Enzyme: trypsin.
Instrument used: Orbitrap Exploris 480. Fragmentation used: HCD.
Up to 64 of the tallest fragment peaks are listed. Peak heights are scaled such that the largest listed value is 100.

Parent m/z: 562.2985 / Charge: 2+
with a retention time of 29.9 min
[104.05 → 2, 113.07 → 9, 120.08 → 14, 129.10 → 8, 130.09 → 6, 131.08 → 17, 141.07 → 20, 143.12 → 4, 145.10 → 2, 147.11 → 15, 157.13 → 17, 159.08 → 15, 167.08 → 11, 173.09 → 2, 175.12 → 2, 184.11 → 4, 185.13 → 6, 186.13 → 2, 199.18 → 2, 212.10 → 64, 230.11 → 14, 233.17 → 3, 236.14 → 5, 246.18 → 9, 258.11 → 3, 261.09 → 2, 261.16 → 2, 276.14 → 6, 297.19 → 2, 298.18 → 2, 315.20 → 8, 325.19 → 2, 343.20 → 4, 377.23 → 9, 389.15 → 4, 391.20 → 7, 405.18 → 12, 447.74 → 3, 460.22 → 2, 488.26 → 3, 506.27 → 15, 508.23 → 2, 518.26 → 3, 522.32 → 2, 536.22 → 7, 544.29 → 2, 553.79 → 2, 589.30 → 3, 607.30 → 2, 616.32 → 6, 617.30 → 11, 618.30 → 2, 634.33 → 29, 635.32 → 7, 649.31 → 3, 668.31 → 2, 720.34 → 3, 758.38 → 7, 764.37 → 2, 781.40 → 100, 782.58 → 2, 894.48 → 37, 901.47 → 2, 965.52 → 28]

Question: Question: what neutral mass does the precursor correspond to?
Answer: Using (m/z − 1.00728) × 2, the mass is 1122.582 Da.

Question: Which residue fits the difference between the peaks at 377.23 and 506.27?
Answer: That is a gap of 129.04, so it matches glutamate (E) (residue mass 129.04).

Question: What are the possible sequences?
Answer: GTALFQEMVK
P(correct): 99%

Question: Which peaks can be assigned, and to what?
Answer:
imm. M: 104.05
imm. F: 120.08
y1-H2O: 129.10
y1-NH3: 130.09
a2: 131.08
b2-H2O: 141.07
int(TA-CO): 145.10
y1: 147.11
int(AL-CO): 157.13
b2: 159.08
int(TA): 173.09
int(AL): 185.13
b3-H2O: 212.10
b3: 230.11
int(LF-CO): 233.17
y2: 246.18
int(QE): 258.11
int(EM): 261.09
int(LF): 261.16
int(FQ): 276.14
a4: 315.20
b4-H2O: 325.19
b4: 343.20
y3: 377.23
int(QEM): 389.15
y6++: 391.20
int(FQE): 405.18
y7++: 447.74
y4-H2O: 488.26
y4: 506.27
int(LFQE): 518.26
int(FQEM): 536.22
y5-H2O: 616.32
y5-NH3: 617.30
y5: 634.33
y6-NH3: 764.37
y6: 781.40
y7: 894.48
y8: 965.52

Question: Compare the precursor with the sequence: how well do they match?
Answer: We calculate m/z 562.2944, so the error is +7.2 ppm.

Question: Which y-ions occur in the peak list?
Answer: y1, y2, y3, y4, y5, y6, y7 and y8.

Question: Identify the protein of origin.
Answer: Chemotaxis protein (C3Y92_18245, A0A4P6HP75, Solidesulfovibrio carbinolicus), residues 168 to 177.